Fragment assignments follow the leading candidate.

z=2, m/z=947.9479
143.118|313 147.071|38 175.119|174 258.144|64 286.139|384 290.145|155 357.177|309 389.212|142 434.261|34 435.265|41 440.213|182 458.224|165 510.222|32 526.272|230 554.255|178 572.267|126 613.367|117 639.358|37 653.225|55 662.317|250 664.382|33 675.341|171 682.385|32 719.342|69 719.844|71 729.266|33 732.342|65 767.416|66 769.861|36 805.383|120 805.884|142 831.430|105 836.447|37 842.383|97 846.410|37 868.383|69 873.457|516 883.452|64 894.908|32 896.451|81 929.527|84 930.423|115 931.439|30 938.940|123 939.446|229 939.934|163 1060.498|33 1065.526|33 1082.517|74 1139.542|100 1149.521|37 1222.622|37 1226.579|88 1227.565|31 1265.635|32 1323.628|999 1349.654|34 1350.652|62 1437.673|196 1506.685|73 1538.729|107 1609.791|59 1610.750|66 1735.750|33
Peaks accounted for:
ion	m/z
y1	175.119
y2	290.145
y3	389.212
y4	526.272
y5	639.358
y6	767.416
y7	896.451
y9	1082.517
y10	1139.542
y11	1226.579
y12	1323.628
y12++	662.317
y13	1437.673
y13++	719.342
y14	1538.729
y14++	769.861
y15++	805.383
b2	286.139
b3	357.177
b4	458.224
b5	572.267
b14	1506.685
b4-H2O	440.213
b5-H2O	554.255
a1	143.118
a2	258.144
parent-H2O++	938.940
y13++ isotope	719.844
y15++ isotope	805.884
parent-H2O++ isotope	939.446
Best hit: [+57.0215]-LDATNPSGGEEQIHVDR (0.65); LD[+57.0215]ATNPSGGEEQIHVDR (0.10)
Same sequence; the site is what is uncertain.

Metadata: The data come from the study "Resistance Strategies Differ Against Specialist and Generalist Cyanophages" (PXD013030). Sample details: organism: Synechococcus; treatment: uninfected. The peptides come from proteins digested with trypsin. Instrument and fragmentation method: Q Exactive, HCD.